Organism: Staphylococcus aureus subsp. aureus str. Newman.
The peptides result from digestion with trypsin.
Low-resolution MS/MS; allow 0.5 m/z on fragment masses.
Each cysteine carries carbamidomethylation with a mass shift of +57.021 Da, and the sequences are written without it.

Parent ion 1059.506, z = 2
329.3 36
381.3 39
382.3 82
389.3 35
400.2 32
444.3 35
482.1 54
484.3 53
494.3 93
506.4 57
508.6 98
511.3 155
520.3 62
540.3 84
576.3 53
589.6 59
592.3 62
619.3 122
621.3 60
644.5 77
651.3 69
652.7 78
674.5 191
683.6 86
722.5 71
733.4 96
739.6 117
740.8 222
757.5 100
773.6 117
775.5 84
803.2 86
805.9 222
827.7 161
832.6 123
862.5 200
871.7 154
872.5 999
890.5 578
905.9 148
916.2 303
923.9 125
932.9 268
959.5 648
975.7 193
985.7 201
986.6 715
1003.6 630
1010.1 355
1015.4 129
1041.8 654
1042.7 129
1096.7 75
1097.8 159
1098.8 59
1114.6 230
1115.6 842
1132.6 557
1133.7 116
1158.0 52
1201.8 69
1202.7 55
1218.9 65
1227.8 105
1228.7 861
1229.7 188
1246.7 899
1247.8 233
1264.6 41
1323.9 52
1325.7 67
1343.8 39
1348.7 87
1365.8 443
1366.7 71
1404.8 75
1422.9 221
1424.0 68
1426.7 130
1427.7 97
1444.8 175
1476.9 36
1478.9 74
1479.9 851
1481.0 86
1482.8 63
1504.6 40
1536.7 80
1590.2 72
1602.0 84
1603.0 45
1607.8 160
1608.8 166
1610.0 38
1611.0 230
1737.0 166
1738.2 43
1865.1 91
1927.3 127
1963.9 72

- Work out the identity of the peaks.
  382.3 -> y3 +QVK(+8), 511.3 -> y4 +E, 674.5 -> y5 +Y, 775.5 -> y6 +T, 872.5 -> y7 +P, 986.6 -> y8 +N, 1115.6 -> y9 +E, 1228.7 -> y10 +I, 1365.8 -> y11 +H, 683.6 -> y11++, 1422.9 -> y12 +G, 1479.9 -> y13 +G, 740.8 -> y13++, 1611.0 -> y14 +M, 805.9 -> y14++, 916.2 -> y16++ +GY, 959.5 -> y17++ +S, 1010.1 -> y18++ +T, 890.5 -> b9, 1003.6 -> b10 +I, 1132.6 -> b11 +E, 1246.7 -> b12 +N, 1343.8 -> b13 +P, 1444.8 -> b14 +T, 1607.8 -> b15 +Y, 1865.1 -> b17 +EQ, 1963.9 -> b18 +V, 494.3 -> y4-NH3, 757.5 -> y6-H2O, 1348.7 -> y11-NH3, 1404.8 -> y12-H2O, 621.3 -> b6-H2O, 1114.6 -> b11-H2O, 1325.7 -> b13-H2O, 1426.7 -> b14-H2O, 862.5 -> a9, 1133.7 -> b11 isotope, 1229.7 -> y10 isotope, 1247.8 -> b12 isotope, 1366.7 -> y11 isotope, 1424.0 -> y12 isotope, 1481.0 -> y13 isotope, 1608.8 -> b15 isotope

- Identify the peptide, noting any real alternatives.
  VTSGYMGGHIENPTYEQVK(+8)
Posterior probability: 99%
Could also be: none

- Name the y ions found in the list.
  y3, y4, y5, y6, y7, y8, y9, y10, y11, y12, y13, y14, y16, y17 and y18.

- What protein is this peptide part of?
  Peptide methionine sulfoxide reductase MsrA 1 (msrA1, P0A081), residues 29 to 47.

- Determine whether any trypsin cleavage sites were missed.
  None were missed.

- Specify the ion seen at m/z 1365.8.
  Peak at m/z 1365.8, assigned y11: the last 11 residues (HIENPTYEQVK), charge 1+.